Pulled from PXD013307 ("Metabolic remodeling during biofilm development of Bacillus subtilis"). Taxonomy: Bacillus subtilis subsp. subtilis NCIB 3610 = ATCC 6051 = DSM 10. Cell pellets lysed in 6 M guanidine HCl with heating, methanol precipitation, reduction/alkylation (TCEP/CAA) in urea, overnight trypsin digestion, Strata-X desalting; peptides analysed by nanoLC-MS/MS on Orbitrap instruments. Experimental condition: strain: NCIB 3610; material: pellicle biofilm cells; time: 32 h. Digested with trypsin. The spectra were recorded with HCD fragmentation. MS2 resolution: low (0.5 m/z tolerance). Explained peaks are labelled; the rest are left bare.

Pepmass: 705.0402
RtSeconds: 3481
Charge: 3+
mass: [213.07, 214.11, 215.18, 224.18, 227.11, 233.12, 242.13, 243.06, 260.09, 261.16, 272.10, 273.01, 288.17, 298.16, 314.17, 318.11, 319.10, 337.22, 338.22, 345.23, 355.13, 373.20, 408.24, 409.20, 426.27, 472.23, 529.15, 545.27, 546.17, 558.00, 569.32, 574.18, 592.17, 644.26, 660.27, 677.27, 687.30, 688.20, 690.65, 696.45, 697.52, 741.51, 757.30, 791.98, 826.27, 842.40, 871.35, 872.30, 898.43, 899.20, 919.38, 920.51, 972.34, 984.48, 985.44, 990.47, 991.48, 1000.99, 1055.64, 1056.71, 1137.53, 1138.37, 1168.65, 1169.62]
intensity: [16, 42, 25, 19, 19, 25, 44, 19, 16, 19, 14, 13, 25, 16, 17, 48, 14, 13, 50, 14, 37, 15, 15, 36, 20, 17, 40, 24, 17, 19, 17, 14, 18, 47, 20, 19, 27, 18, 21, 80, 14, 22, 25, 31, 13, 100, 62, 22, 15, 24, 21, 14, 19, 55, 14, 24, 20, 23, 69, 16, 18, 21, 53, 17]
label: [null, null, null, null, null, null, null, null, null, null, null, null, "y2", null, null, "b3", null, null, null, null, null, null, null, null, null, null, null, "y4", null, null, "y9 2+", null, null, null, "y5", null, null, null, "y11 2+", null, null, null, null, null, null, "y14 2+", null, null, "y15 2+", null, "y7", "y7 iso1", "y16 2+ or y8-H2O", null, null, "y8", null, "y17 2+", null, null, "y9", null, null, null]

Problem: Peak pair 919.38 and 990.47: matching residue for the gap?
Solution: A difference of 71.09 is observed; it matches alanine (A), residue mass 71.04.

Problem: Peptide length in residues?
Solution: A total of 18 residues.

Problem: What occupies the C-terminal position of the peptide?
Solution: Residue: arginine (R).

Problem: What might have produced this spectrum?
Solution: LGFITTTLEFAMQDKELR
Certainty: almost certain

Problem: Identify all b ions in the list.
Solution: b3.